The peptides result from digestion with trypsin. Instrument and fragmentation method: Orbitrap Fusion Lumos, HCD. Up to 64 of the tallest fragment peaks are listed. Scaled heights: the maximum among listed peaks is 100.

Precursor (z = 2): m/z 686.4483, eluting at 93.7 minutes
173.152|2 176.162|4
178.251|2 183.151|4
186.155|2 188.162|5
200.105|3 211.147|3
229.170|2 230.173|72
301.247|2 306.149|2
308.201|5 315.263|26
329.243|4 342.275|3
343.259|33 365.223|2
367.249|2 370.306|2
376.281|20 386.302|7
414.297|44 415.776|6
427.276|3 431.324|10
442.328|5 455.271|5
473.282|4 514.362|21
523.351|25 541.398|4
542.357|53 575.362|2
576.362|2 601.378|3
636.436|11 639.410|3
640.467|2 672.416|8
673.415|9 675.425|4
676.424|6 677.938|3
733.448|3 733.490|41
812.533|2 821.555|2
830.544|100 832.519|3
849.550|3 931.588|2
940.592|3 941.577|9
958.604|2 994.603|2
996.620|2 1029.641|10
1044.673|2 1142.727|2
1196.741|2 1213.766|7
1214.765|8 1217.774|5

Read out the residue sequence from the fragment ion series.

The precursor is at m/z 686.4483, its charge is 2+, and its neutral mass is 1370.882 Da.

y series | from C-terminus | start H2O + H+ (19.018):
y1 376.281: +357.263 = K(+229.16)
y2 523.351: +147.070 = F
y3 636.436: +113.085 = L/I
y4 733.490: +97.054 = P
y5 830.544: +97.054 = P
y6 958.604: +128.060 = Q
y7 1029.641: +71.037 = A
Beyond the last y ion, up to the whole peptide (MH+): 342.25 = L/I with the terminal +229.16

Reading the b ions from the N-terminus, with a proton (1.007) as the start:
b1 343.259: +342.252 = L/I with the terminal +229.16
b2 414.297: +71.038 = A
b3 542.357: +128.060 = Q
b4 639.410: +97.053 = P
b6 849.550: +210.140 = tentatively L/I + P, order unknown
b7 996.620: +147.070 = F
What is left from the last b ion to MH+ less water: 357.26 = K(+229.16)

The assignment is [+229.1629]-IAQPPLFK[+229.1629], and calculation gives its mass as 1370.869 Da. The ladders do not distinguish L from I.

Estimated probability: 0.99
Fragment annotation: 376.281 y1 | 523.351 y2 | 636.436 y3 | 733.490 y4 | 367.249 y4++ | 830.544 y5 | 415.776 y5++ | 958.604 y6 | 1029.641 y7 | 343.259 b1 | 414.297 b2 | 542.357 b3 | 639.410 b4 | 849.550 b6 | 996.620 b7 | 941.577 y6-NH3 | 832.519 b6-NH3 | 315.263 a1 | 386.302 a2 | 514.362 a3 | 821.555 a6 | 677.938 precursor-NH3++ | 183.151 internal-PL-CO | 200.105 internal-AQ | 211.147 internal-PL | 308.201 internal-PPL | 455.271 internal-PPLF | 230.173 cleaved tag